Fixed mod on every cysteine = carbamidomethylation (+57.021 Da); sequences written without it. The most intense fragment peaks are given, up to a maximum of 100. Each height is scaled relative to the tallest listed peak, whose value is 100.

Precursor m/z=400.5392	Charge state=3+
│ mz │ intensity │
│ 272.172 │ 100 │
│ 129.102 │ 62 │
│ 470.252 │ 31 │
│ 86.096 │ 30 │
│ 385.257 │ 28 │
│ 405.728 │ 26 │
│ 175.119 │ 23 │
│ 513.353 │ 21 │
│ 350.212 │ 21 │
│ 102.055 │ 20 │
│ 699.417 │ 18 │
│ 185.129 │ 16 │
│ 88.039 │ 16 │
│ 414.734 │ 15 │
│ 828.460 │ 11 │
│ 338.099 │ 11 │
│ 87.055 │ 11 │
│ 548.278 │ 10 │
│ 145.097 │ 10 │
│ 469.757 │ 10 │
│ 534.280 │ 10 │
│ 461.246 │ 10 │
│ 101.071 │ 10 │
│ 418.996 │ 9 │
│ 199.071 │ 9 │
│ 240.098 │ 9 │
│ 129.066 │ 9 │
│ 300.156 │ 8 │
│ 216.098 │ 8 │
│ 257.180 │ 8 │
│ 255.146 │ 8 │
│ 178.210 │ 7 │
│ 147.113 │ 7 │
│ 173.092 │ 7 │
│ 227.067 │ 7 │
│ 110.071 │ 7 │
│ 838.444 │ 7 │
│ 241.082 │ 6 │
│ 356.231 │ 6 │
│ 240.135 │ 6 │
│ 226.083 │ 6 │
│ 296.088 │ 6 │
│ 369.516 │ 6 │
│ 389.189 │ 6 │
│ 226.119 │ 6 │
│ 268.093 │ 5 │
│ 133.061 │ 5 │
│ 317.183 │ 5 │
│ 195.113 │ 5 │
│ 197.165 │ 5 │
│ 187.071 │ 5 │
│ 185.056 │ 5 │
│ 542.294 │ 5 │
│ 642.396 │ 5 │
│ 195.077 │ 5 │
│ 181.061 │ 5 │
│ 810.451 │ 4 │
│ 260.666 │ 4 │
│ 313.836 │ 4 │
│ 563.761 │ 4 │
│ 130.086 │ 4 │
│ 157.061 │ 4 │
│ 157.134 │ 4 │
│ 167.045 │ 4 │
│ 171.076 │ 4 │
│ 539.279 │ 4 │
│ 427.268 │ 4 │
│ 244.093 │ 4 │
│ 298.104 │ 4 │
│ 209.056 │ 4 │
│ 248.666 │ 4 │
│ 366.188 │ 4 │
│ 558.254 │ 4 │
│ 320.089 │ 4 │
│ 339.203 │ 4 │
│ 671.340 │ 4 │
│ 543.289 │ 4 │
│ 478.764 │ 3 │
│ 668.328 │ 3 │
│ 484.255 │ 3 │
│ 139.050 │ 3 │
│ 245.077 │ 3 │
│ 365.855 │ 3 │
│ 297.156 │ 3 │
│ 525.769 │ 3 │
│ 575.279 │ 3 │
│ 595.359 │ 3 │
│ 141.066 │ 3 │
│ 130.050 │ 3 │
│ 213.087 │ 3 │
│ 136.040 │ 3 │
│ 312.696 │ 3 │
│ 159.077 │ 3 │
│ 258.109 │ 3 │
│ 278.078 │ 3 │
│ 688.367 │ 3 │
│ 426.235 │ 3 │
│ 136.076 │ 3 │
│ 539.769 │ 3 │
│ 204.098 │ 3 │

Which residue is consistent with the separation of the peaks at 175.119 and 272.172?
Taking the difference yields 97.053, in agreement with proline (P), residue mass 97.053.

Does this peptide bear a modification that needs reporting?
Yes, namely acetylation on the N-terminus.

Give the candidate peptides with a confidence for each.
(ac)-VDDESLNIPR
Match confidence: 0.90

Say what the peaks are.
y1 at 175.119 | y2 at 272.172 | y3 at 385.257 | y6 at 699.417 | y6(2+) at 350.212 | y7 at 828.460 | y7(2+) at 414.734 | y2-NH3 at 255.146 | y5-NH3 at 595.359 | y7-H2O at 810.451 | y7-H2O(2+) at 405.728 | imm. L/I at 86.096 | imm. N at 87.055 | imm. D at 88.039 | imm. E at 102.055

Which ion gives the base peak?
m/z 272.172 is assigned as y2, that is, the last 2 residues (PR), charge 1+.